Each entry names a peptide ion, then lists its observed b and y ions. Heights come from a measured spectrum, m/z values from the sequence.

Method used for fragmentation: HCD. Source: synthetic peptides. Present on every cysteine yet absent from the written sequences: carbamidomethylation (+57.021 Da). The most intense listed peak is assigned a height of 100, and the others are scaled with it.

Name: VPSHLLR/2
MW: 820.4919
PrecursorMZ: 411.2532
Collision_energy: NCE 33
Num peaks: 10
175.119 48 y1
197.128 13 b2
269.677 66 y4++
288.203 20 y2
313.193 41 y5++
361.719 100 y6++
401.287 35 y3
538.346 41 y4
625.378 94 y5
722.431 49 y6

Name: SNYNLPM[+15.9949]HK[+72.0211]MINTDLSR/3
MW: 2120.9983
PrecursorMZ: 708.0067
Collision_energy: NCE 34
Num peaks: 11
175.119 12 y1
202.082 6 b2
353.180 2 y6++
365.146 1 b3
375.235 3 y3
591.310 2 y5
643.830 1 y10++
705.353 4 y6
709.334 100 b11++
818.437 3 y7
949.477 3 y8

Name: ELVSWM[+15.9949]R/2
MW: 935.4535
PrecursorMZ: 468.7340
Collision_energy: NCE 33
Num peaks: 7
175.119 100 y1
243.134 8 b2
298.136 7 y4++
322.154 15 y2
342.202 6 b3
429.234 6 b4
615.314 17 b5

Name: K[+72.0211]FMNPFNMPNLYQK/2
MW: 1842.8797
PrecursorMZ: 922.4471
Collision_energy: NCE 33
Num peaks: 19
147.113 15 y1
275.171 15 y2
348.192 80 b2
438.235 25 y3
479.232 58 b3
504.253 3 y8++
551.319 9 y4
593.275 11 b4
626.313 7 y10++
665.362 3 y5
690.328 6 b5
762.414 100 y6
893.455 21 y7
1007.498 23 y8
1082.480 4 b8
1154.566 14 y9
1251.619 76 y10
1365.662 11 y11
1496.703 7 y12

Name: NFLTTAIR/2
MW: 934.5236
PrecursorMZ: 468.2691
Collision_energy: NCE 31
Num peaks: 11
175.119 29 y1
262.119 28 b2
281.171 1 y5++
288.203 6 y2
359.240 11 y3
375.203 18 b3
460.288 30 y4
476.250 2 b4
561.336 82 y5
674.420 100 y6
821.488 2 y7

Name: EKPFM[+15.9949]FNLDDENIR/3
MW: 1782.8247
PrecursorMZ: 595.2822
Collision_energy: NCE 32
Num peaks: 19
175.119 100 y1
258.145 57 b2
266.148 11 y4++
288.203 19 y2
325.154 1 b5++
381.175 42 y6++
402.246 19 y3
437.717 5 y7++
531.289 40 y4
646.315 93 y5
649.301 8 b5
691.800 8 b11++
715.324 6 y11++
761.342 49 y6
763.851 9 y12++
874.427 34 y7
910.413 14 b7
988.469 9 y8
1429.642 3 y11

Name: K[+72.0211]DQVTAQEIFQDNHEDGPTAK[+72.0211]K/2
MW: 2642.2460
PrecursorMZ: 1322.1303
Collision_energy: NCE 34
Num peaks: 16
316.150 38 b2
347.229 30 y2
418.266 20 y3
444.209 100 b3
543.277 40 b4
644.325 42 b5
673.388 60 y6
788.415 12 y7
917.457 14 y8
1054.516 16 y9
1168.559 20 y10
1283.586 17 y11
1411.645 11 y12
1558.713 24 y13
1671.797 12 y14
1800.840 15 y15

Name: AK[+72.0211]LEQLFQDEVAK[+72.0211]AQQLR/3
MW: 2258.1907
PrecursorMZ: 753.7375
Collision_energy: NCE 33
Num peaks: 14
175.119 68 y1
272.160 36 b2
288.203 11 y2
385.245 18 b3
416.262 13 y3
514.287 13 b4
544.320 28 y4
615.357 60 y5
642.346 24 b5
755.430 45 b6
815.473 53 y6
886.510 100 y7
985.579 25 y8
1229.648 26 y10

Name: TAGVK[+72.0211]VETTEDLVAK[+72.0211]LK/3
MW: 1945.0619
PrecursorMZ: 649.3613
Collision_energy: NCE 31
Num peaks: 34
147.113 31 y1
173.092 67 b2
230.114 19 b3
260.197 26 y2
265.153 6 b5++
266.179 1 y4++
315.713 5 y5++
329.182 12 b4
372.255 1 y6++
429.732 2 b8++
460.313 30 y3
480.256 1 b9++
494.290 1 y8++
529.298 31 b5
531.350 100 y4
544.814 2 y9++
602.291 3 b11++
628.366 25 b6
630.419 91 y5
658.833 2 b12++
743.503 23 y6
757.409 17 b7
809.451 3 y13++
858.457 5 b8
858.529 47 y7
900.485 1 b16++
987.572 19 y8
1088.547 6 b10
1088.620 13 y9
1189.667 6 y10
1203.574 19 b11
1316.658 1 b12
1318.710 2 y11
1417.778 2 y12

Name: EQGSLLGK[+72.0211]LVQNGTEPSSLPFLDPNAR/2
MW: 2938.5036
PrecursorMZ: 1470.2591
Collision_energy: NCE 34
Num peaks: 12
175.119 7 y1
246.156 2 y2
258.108 3 b2
402.162 3 b4
457.252 100 y4
572.279 5 y5
685.352 3 b7
685.363 3 y6
772.391 3 y14++
929.484 20 y8
1313.685 10 y12
1600.797 2 y15

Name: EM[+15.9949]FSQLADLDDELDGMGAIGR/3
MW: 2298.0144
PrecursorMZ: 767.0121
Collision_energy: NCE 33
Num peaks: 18
175.119 22 y1
232.140 31 y2
277.085 15 b2
345.224 23 y3
416.262 11 y4
424.154 7 b3
473.283 75 y5
604.324 18 y6
639.244 17 b5
661.345 100 y7
752.328 17 b6
776.372 99 y8
823.365 11 b7
889.456 43 y9
938.392 18 b8
1018.499 11 y10
1133.526 15 y11
1248.552 15 y12

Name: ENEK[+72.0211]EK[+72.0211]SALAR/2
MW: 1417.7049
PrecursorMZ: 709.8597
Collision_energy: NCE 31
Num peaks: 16
175.119 100 y1
244.093 15 b2
246.156 21 y2
359.240 14 y3
373.135 10 b3
430.277 12 y4
495.225 2 b7++
517.309 29 y5
523.796 1 y8++
587.285 15 b9++
588.317 1 y9++
717.425 12 y6
846.468 24 y7
1046.584 3 y8
1173.563 4 b9
1175.627 2 y9

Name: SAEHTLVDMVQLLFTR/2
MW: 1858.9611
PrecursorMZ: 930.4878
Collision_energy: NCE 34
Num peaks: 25
159.076 9 b2
175.119 23 y1
276.167 3 y2
423.235 14 y3
425.178 41 b4
526.226 51 b5
536.319 11 y4
542.261 4 b10++
639.310 26 b6
649.403 11 y5
738.378 10 b7
777.462 20 y6
786.932 9 y13++
853.405 10 b8
876.530 21 y7
984.445 6 b9
1007.571 62 y8
1083.514 6 b10
1122.598 100 y9
1211.573 3 b11
1221.666 99 y10
1324.657 3 b12
1334.750 99 y11
1435.798 99 y12
1572.857 7 y13